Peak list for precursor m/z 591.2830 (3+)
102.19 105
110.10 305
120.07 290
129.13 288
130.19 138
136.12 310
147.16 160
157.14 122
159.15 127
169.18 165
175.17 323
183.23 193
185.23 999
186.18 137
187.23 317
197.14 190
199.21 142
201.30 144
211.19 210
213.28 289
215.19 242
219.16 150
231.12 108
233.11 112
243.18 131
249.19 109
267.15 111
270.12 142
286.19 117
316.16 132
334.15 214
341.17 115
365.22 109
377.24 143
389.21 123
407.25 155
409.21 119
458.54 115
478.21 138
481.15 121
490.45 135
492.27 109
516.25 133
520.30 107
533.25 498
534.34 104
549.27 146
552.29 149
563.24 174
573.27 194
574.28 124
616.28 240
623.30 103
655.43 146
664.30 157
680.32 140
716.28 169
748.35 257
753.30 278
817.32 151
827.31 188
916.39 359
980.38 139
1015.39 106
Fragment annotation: 175.17 = y1 +R; 533.25 = y4 +PFN; 680.32 = y5 +M[+15.9949]; 817.32 = y6 +H; 980.38 = y7 +Y; 213.28 = b2 +LV; 270.12 = b3 +G; 478.21 = b8++; 157.14 = y1-H2O; 516.25 = y4-NH3; 185.23 = a2; 110.10 = Imm-H; 120.07 = Imm-F; 136.12 = Imm-Y; 534.34 = y4 13C
Proposed sequence: LVGEM[+15.9949]FVYHM[+15.9949]PFNR (0.99)
Modifications: oxidation on M5 and oxidation on M10 | Formula: C81H118N20O21S2 | Monoisotopic mass: 1770.8222 Da | Precursor mass error: +2.8 ppm | Bond coverage: 7 of 13 | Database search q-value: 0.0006 | Observed mass: 1770.827 Da | Order taken from the database: L1-V2, E4-V7, P11-N13

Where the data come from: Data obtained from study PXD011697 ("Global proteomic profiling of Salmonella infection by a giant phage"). Derived from Salmonella phage SPN3US. Experimental condition: material: cells; medium: M9CA medium with glucose. Enzyme: trypsin. Instrument = Orbitrap Fusion Lumos. The fragment scans are low resolution (about ±0.5 m/z).